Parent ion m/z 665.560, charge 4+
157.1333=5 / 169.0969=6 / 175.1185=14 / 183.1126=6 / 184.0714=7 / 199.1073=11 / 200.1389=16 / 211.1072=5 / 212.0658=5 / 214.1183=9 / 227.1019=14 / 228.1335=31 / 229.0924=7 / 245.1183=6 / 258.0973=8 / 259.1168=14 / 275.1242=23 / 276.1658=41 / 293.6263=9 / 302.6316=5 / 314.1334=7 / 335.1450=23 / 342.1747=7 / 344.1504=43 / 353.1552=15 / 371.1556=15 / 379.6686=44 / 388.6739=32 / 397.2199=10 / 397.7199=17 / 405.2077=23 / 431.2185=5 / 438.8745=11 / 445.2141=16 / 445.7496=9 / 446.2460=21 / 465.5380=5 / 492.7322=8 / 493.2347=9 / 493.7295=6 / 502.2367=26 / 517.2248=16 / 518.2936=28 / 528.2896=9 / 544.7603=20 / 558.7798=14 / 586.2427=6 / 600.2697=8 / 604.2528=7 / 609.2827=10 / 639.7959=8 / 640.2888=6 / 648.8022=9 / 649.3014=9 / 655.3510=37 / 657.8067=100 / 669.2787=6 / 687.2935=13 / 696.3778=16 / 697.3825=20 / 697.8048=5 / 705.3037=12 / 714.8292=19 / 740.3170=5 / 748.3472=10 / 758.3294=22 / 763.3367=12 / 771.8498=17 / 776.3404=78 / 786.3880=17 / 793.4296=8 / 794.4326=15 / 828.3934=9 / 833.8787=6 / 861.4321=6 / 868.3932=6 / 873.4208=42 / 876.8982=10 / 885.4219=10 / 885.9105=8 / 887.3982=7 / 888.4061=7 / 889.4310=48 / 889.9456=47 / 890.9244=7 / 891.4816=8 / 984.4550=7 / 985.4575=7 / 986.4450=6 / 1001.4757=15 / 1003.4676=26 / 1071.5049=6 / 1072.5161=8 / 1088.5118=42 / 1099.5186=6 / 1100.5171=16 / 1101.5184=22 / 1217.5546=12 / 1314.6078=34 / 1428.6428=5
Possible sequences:
1. HHNQSTAINLNNPESQSMHLETR as its M+1 isotope	0.80
2. HHNQSTAINLN(deam)NPESQSMHLETR	0.05
Source protein: Eukaryotic translation initiation factor 3 subunit A (EIF3A, Q14152)
Neutral mass: 2658.211 Da (M+1 peak)
Matched peaks for the leading candidate: y1 175.1185, internal PE-CO 199.1073, internal IN-CO 200.1389, internal PE 227.1019, internal IN 228.1335, internal NN 229.0924, b4 2+ 259.1168, b2 275.1242, y2 276.1658, b5-H2O 2+ 293.6263, b5 2+ 302.6316, internal PES 314.1334, internal NLN 342.1747, b6-H2O 2+ 344.1504, b6 2+ 353.1552, b3-H2O 371.1556, b7-H2O 2+ 379.6686, b7 2+ 388.6739, y3 405.2077, y11 3+ 438.8745, b8 2+ 445.2141, y8-NH3 2+ 492.7322, b9-H2O 2+ 493.2347, b9 2+ 502.2367, b4 517.2248, y4 518.2936, y9 2+ 544.7603, b10 2+ 558.7798, b5-H2O 586.2427, y10-H2O 2+ 600.2697, b5 604.2528, y10 2+ 609.2827, y11-H2O 2+ 648.8022, y11-H2O 2+ isotope 649.3014, y5 655.3510, y11 2+ 657.8067, b6-H2O 687.2935, b6 705.3037, y12 2+ 714.8292, a7 748.3472, b7-H2O 758.3294, y13-NH3 2+ 763.3367, y13 2+ 771.8498, b7 776.3404, y6 786.3880, y14 2+ 828.3934, a8 861.4321, y7 873.4208, y15-NH3 2+ 876.8982, b8 889.4310, y8-NH3 984.4550, b9-H2O 985.4575, b9-NH3 986.4450, y8 1001.4757, b9 1003.4676, y19 2+ 1071.5049, y9 1088.5118, b10-NH3 1099.5186, b10-NH3 isotope 1100.5171, y10 1217.5546, y11 1314.6078, y12 1428.6428

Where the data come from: The biological material was derived from Homo sapiens. Recorded for this sample: run type: fraction series; strain: HEK293; material: cells; dose: 250 µg peptide; fraction: 05. The digest was prepared with trypsin. How were the ions fragmented? By HCD.